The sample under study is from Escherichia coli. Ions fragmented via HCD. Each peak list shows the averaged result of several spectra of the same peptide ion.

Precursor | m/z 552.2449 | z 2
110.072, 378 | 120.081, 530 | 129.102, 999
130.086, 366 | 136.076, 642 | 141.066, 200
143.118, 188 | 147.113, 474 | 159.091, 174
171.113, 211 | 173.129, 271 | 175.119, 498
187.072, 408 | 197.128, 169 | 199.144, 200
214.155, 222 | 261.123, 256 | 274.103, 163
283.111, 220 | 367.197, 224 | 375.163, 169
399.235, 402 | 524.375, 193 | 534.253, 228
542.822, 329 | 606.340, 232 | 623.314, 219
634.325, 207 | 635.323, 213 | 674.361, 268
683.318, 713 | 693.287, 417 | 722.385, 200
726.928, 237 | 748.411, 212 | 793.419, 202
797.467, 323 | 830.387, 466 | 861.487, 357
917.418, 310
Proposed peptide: ADSFMNAGYK, probability 0.99
Elemental formula: C48H70N12O16S; Calculated mass: 1102.4753 Da; Explained intensity: 42%; Cleavages seen: 5 of 9; Order not shown by the fragments: A1-D2, M5-A7, G8-Y9
Peaks accounted for:
110.072, 378 = unknown | 120.081, 530 = imm. F | 129.102, 999 = y1-H2O
130.086, 366 = y1-NH3 | 136.076, 642 = imm. Y | 141.066, 200 = unknown
143.118, 188 = unknown | 147.113, 474 = y1 | 159.091, 174 = unknown
171.113, 211 = unknown | 173.129, 271 = unknown | 175.119, 498 = unknown
187.072, 408 = b2 | 197.128, 169 = unknown | 199.144, 200 = unknown
214.155, 222 = unknown | 261.123, 256 = unknown | 274.103, 163 = b3
283.111, 220 = unknown | 367.197, 224 = y3 | 375.163, 169 = unknown
399.235, 402 = unknown | 524.375, 193 = unknown | 534.253, 228 = unknown
542.822, 329 = unknown | 606.340, 232 = unknown | 623.314, 219 = unknown
634.325, 207 = unknown | 635.323, 213 = unknown | 674.361, 268 = unknown
683.318, 713 = y6 | 693.287, 417 = unknown | 722.385, 200 = unknown
726.928, 237 = unknown | 748.411, 212 = unknown | 793.419, 202 = unknown
797.467, 323 = unknown | 830.387, 466 = y7 | 861.487, 357 = unknown
917.418, 310 = y8